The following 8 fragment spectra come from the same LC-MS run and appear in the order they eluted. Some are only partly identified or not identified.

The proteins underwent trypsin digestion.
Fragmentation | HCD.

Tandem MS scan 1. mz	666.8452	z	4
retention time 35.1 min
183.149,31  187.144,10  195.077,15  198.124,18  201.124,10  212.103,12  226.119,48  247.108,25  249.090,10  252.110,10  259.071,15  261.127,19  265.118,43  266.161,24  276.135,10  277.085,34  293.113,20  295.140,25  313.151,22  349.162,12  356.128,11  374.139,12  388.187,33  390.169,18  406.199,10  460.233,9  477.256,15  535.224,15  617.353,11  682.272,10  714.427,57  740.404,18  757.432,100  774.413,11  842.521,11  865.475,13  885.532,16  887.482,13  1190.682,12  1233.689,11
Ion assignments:
mz,ion
757.432,y6
265.118,a2
388.187,b3-H2O
295.140,int(PQS-H2O)
313.151,int(PQS)
293.113,b2
740.404,y6-NH3
390.169,int(LM[+15.9949]E)
885.532,y7
535.224,b4-H2O
477.256,int(PNHK)
349.162,int(PNH)
374.139,int(M[+15.9949]EP)
774.413,y13++
356.128,int(M[+15.9949]EP-H2O)
1233.689,y10
617.353,y10++
406.199,b3
682.272,b5
Likeliest peptide: EYLM[+15.9949]EPLPQSINPNHKPSNK[+43.0058]LR
Posterior probability: 25%
Also possible: EYLM[+15.9949]EPLPQSINPNHK[+43.0058]PSNKLR (10%); other (65%)
The fragments leave the site open.
Precursor neutral mass: 2663.352 Da

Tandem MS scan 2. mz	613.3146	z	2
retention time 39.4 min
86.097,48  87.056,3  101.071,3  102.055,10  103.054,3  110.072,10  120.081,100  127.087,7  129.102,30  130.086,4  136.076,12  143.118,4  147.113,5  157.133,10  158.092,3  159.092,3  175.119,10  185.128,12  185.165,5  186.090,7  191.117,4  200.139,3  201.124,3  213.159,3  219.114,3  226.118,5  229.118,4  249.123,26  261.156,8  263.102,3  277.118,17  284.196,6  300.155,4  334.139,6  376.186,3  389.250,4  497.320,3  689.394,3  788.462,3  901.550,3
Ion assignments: -
Likeliest peptide: not identified
Precursor neutral mass: 1224.615 Da

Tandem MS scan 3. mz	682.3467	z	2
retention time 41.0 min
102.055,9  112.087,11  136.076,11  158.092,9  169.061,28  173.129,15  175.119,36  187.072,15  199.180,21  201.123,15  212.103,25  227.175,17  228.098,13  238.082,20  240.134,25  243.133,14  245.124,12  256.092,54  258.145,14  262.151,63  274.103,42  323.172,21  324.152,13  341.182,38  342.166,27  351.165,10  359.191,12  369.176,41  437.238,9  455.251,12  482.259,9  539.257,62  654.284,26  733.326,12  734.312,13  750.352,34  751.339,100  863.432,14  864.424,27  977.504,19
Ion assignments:
mz,ion
751.339,y6
262.151,y2
539.257,y4
256.092,b3-H2O
274.103,b3
369.176,b4-H2O
175.119,y1
169.061,b2-H2O
864.424,y7
654.284,y5
240.134,int(GSL-H2O)
199.180,int(LL-CO)
977.504,y8
227.175,int(LL)
201.123,int(SL)
187.072,b2
173.129,int(SL-CO)
258.145,int(GSL)
734.312,y6-NH3
245.124,y2-NH3
733.326,y6-H2O
136.076,immonium Y
112.087,immonium R-NH3
102.055,a1
482.259,b5-H2O
158.092,y1-NH3
Likeliest peptide: EGSLLLPN[+0.9840]YNSR
Posterior probability: 75%
Also possible: EGSLLLPNYN[+0.9840]SR (25%)
The fragments leave the site open.
Precursor neutral mass: 1362.679 Da

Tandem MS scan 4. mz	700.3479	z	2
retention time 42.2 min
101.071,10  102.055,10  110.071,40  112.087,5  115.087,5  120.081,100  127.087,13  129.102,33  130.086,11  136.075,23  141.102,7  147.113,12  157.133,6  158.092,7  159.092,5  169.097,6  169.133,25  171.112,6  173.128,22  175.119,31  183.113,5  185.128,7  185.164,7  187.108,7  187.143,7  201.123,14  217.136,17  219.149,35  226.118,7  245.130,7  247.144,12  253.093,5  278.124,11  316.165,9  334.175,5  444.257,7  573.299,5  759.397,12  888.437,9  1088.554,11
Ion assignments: -
Likeliest peptide: no peptide assigned
Precursor neutral mass: 1398.681 Da

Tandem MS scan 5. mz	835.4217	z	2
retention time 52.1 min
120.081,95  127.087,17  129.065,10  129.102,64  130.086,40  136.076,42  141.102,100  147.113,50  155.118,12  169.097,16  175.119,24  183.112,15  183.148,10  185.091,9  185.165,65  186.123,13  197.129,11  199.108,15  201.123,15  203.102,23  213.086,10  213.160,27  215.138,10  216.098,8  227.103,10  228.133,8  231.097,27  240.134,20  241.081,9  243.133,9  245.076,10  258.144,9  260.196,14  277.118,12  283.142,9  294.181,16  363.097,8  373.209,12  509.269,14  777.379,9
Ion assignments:
mz,ion
120.081,immonium F
129.102,y1-H2O
147.113,y1
136.076,immonium Y
130.086,y1-NH3
240.134,b2-NH3
260.196,y2
777.379,b6
Likeliest peptide: K[+57.0215]AYDELFEEDLLK
Posterior probability: 35%
Also possible: other (65%)
Precursor neutral mass: 1668.829 Da

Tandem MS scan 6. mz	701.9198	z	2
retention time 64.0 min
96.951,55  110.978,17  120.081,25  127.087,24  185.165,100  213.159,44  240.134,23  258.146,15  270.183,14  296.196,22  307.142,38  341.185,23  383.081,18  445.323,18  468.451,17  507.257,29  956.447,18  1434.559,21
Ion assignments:
mz,ion
185.165,a2
213.159,b2
307.142,y2
507.257,y4
240.134,int(IGS-H2O)
258.146,int(IGS)
270.183,b3
Likeliest peptide: VIGSLVTLLTVC[+57.0215]K
Posterior probability: 70%
Also possible: other (30%)
Precursor neutral mass: 1401.825 Da

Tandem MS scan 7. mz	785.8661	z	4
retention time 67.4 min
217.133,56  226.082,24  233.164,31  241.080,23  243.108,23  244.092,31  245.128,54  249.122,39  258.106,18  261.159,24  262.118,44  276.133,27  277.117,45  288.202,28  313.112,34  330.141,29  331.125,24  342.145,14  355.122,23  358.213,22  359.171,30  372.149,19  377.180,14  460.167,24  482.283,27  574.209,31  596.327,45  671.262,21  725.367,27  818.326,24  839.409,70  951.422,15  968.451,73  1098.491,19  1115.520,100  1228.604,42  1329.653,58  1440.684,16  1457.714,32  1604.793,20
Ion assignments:
mz,ion
1115.520,y9
968.451,y8
839.409,y7
1329.653,y11
217.133,int(PF-CO)
245.128,int(PF)
277.117,int(FE)
596.327,y5
1228.604,y10
249.122,int(FE-CO)
313.112,b3-H2O
1457.714,y12
244.092,int(DQ)
574.209,b5
233.164,int(FI-CO)
359.171,int(NPF)
330.141,int(SNQ)
288.202,y2
725.367,y6
482.283,y4
276.133,int(QF)
261.159,int(FI)
331.125,b3
460.167,b4
818.326,b7
243.108,int(NQ)
358.213,int(PFI)
671.262,b6
1604.793,y13
372.149,int(QEN)
1098.491,y9-NH3
258.106,int(QE)
1440.684,y12-NH3
951.422,y8-NH3
377.180,int(FQT)
Likeliest peptide: SDQENPFIFESNQFQTLFENENGHIR
Posterior probability: 99%
Also possible: nothing close
Elemental formula: C138H198N38O47; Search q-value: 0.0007; Precursor neutral mass: 3139.435 Da; Order not shown by the fragments: S1-Q3, I8-Q13, G23-H24, I25-R26

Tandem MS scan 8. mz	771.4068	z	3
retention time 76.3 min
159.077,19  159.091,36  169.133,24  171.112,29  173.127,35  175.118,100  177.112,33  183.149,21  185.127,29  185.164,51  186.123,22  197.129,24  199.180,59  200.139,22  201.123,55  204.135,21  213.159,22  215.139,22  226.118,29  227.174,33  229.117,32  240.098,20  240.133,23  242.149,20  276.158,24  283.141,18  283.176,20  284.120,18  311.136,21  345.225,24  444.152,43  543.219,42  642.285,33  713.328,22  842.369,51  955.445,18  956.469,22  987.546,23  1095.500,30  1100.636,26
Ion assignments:
mz,ion
175.118,y1
842.369,b7
444.152,b3
543.219,b4
642.285,b5
1095.500,b10-H2O
1100.636,y10
345.225,y3
987.546,y9
713.328,b6
955.445,b8
Likeliest peptide: [+27.9949]-DYHVVAEIASVLSAEELLAVR
Posterior probability: 85%
Also possible: other (15%)
Elemental formula: C103H166N26O34; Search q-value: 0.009; Precursor neutral mass: 2311.199 Da; Order not shown by the fragments: D1-H3, A9-V11, S13-L18, A19-V20